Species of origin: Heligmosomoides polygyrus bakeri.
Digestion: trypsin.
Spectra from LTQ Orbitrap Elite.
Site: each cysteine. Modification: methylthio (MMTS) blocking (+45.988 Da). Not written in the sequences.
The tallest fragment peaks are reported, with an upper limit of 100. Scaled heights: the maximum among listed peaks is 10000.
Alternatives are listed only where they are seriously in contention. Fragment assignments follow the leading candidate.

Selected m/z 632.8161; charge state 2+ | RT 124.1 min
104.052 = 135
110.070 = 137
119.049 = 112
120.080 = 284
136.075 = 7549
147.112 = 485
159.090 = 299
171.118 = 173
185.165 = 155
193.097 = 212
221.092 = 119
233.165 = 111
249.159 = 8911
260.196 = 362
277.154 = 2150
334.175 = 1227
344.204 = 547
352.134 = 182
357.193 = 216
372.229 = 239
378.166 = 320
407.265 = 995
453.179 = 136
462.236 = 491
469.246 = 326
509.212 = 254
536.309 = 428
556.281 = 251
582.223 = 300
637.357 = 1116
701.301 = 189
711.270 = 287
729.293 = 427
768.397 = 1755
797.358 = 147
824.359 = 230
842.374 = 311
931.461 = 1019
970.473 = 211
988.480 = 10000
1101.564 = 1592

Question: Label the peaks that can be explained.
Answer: 147.11 = y1, 260.20 = y2, 407.27 = y3, 536.31 = y4, 637.36 = y5, 768.40 = y6, 931.46 = y7, 988.48 = y8, 1101.56 = y9, 277.15 = b2, 334.18 = b3, 970.47 = y8-H2O, 249.16 = a2, 193.10 = internal GY-CO, 221.09 = internal GY, 352.13 = internal GYM, 378.17 = internal TEF, 453.18 = internal GYMT, 104.05 = imm(M), 120.08 = imm(F), 136.08 = imm(Y)

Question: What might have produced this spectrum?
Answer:
* YLGYMTEFLK (0.99)

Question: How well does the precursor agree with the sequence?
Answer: The mass error is -2.6 ppm, as the calculated m/z is 632.8177.

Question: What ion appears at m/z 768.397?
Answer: m/z: 768.397 | Ion: y6 | Description: the last 6 residues (MTEFLK), charge 1+

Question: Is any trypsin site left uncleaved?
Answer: No missed cleavages.